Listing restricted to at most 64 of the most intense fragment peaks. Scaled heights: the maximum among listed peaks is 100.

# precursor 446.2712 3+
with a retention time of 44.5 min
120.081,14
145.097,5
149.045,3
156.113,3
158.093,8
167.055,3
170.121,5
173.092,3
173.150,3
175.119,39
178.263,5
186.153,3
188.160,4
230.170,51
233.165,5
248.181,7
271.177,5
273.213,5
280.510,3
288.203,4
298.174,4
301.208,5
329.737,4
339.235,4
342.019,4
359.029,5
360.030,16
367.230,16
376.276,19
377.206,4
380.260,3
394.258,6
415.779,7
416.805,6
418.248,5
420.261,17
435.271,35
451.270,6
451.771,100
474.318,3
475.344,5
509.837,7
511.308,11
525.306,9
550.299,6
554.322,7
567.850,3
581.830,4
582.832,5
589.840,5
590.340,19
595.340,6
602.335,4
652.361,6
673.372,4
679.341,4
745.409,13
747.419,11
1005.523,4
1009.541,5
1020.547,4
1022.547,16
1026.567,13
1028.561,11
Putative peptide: [+229.1629]-AK[+229.1629]EDFLR, 0.99
Molecular formula: C55[13C]8H103N13[15N]2O16 | Mass error: +0.1 ppm | Backbone bonds with an ion: 6 of 6 | Observed mass: 1335.792 Da
Peaks accounted for: 120.081 -> immonium F, 158.093 -> y1-17, 175.119 -> y1, 230.170 -> whole tag, 271.177 -> y2-17, 273.213 -> a1, 288.203 -> y2, 301.208 -> b1, 329.737 -> b2^2, 394.258 -> b3^2, 418.248 -> y3-17, 435.271 -> y3, 451.771 -> b4^2, 525.306 -> b5^2, 550.299 -> y4, 602.335 -> internal-K[+229.1629]ED, 679.341 -> y5

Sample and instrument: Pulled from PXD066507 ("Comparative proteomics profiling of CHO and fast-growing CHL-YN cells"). Taxon: Cricetulus griseus. The study compares the proteomes of antibody-producing Chinese hamster lung (CHL-YN) cells, antibody-producing CHO-K1 cells and Chinese hamster lung tissue. The aim is to find which features of the fast-growing CHL-YN host come from the tissue and which are unique to the cell line. Biological triplicates of each group were TMT10plex-labelled, pooled and fractionated into 24 fractions, so each run holds all groups. Recorded for this sample: tmt channels: CHO-K1-IgG cells, CHL-YN-IgG cells, lung tissue (triplicates); fraction: 12. Digestion: trypsin. Mass spectrometer: Orbitrap Fusion Lumos. Fragmentation method: HCD.